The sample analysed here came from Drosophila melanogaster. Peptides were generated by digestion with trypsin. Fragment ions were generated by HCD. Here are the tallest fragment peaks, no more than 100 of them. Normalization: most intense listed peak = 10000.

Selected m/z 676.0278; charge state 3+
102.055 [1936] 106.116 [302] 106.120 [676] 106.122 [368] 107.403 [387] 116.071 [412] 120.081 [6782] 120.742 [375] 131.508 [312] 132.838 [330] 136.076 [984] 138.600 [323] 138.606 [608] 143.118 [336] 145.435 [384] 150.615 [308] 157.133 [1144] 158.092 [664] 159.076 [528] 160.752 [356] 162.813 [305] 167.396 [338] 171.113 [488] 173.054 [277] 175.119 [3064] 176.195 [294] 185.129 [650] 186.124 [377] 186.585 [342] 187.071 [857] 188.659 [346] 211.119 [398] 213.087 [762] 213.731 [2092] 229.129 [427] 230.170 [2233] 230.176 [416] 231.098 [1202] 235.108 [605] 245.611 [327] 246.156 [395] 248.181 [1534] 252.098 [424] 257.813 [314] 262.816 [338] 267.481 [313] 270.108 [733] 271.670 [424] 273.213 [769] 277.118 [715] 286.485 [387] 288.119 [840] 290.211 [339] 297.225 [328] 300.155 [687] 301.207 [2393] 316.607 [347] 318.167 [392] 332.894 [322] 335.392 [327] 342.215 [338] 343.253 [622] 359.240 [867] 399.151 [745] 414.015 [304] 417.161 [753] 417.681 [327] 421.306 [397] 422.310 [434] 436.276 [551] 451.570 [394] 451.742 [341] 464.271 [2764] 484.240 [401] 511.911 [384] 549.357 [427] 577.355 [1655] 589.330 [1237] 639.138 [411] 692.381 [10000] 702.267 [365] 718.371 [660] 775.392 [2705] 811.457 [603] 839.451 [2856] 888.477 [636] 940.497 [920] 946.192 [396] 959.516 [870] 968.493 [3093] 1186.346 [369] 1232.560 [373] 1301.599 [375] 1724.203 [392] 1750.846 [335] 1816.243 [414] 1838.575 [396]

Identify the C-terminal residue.
R, arginine.

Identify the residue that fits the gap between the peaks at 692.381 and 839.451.
Gap 147.070: phenylalanine (F), residue mass 147.068.

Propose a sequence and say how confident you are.
(tmt)-AYIDFEVALGETELAR
ID confidence: almost certain, 99%

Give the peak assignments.
Imm-E at 102.06 | Imm-F at 120.08 | Imm-Y at 136.08 | internal VA-CO at 143.12 | internal AL-CO at 157.13 | y1-NH3 at 158.09 | internal GE-CO at 159.08 | internal VA at 171.11 | y1 at 175.12 | internal AL at 185.13 | internal GE at 187.07 | internal ET-H2O at 213.09 | y2-NH3 at 229.13 | intact tag at 230.17 | internal ET at 231.10 | y2 at 246.16 | internal GET-H2O at 270.11 | a1 at 273.21 | internal FE at 277.12 | internal GET at 288.12 | internal EVA at 300.16 | b1 at 301.21 | y3-NH3 at 342.22 | y3 at 359.24 | internal GETE at 417.16 | a2 at 436.28 | b2 at 464.27 | a3 at 549.36 | b3 at 577.36 | y5 at 589.33 | b4 at 692.38 | y6 at 718.37 | y7 at 775.39 | a5 at 811.46 | b5 at 839.45 | y8 at 888.48 | a6 at 940.50 | y9 at 959.52 | b6 at 968.49

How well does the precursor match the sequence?
Computed m/z 676.0280, giving -0.3 ppm error.